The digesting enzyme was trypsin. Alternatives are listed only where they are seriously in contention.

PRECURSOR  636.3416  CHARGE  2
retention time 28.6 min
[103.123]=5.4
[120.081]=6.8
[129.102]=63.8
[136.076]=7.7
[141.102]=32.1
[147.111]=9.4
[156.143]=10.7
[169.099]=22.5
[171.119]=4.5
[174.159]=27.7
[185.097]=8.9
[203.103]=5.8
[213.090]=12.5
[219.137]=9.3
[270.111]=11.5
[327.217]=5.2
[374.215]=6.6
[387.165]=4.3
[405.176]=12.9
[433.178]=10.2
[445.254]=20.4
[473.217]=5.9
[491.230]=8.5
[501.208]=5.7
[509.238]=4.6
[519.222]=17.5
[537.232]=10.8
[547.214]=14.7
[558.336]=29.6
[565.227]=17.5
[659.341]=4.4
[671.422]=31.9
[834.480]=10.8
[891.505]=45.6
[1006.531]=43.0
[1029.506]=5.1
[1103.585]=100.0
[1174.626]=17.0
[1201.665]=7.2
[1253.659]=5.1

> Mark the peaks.
m/z 136.076: imm Y
m/z 141.102: a2
m/z 169.099: b2
m/z 270.111: int. PDG
m/z 374.215: y3
m/z 445.254: y4
m/z 558.336: y5
m/z 659.341: int. PDGYLL
m/z 671.422: y6
m/z 834.480: y7
m/z 891.505: y8
m/z 1006.531: y9
m/z 1103.585: y10
m/z 1174.626: y11

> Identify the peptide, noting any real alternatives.
PAPDGYLLAAQR
Confidence: firm, 99%

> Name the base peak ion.
mz=1103.585; ion=y10; description=the last 10 residues (PDGYLLAAQR), charge 1+

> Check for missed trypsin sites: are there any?
No, none.